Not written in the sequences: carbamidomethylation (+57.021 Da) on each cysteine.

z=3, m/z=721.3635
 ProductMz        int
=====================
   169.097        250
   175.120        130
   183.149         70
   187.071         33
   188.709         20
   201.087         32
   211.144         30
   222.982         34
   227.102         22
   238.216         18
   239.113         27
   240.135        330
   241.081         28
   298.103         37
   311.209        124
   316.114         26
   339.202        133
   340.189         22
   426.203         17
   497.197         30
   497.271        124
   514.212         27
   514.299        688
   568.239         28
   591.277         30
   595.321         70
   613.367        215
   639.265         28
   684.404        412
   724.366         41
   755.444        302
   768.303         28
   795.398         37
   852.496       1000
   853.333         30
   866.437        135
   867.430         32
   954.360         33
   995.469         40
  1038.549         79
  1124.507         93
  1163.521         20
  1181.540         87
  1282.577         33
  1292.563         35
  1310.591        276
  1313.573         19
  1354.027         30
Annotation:
internal-PA: 169.10
y(1)+: 175.12
internal-EG: 187.07
internal-EA: 201.09
b(2)-NH3+: 211.14
internal-EP: 227.10
internal-TH: 239.11
internal-PAA: 240.14
internal-EEG-H2O: 298.10
internal-EEG: 316.11
b(3)-H2O+: 339.20
b(3)-NH3+: 340.19
internal-ETHE: 497.20
y(4)-NH3+: 497.27
y(4)+: 514.30
b(11)++: 591.28
b(5)+: 595.32
y(5)+: 613.37
y(6)+: 684.40
b(6)+: 724.37
y(7)+: 755.44
b(7)+: 795.40
y(8)+: 852.50
b(8)+: 866.44
b(9)+: 995.47
y(10)+: 1038.55
b(10)+: 1124.51
b(11)-H2O+: 1163.52
b(11)+: 1181.54
b(12)-H2O+: 1292.56
b(12)+: 1310.59
Proposed peptide: KVETHEAAEEGEPAAVPLER
How sure: 0.99
Modified residues: none; Precursor error: +1.6 ppm; Intensity explained: 89%; Bonds covered: 13 of 19; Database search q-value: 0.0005; Protein match: SH3 domain-containing protein (SMACR_07376, A0A8S8ZRZ9); Neutral mass: 2161.069 Da; Stretches of unproven order: K1-H5, P17-E19

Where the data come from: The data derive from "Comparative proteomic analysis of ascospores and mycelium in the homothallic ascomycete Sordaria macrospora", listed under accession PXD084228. Biological source: Sordaria macrospora. Sample details: genotype: wild type; medium: SWG medium. The peptides come from proteins digested with trypsin. Peptides were fragmented with HCD and the spectra were recorded on Q Exactive HF.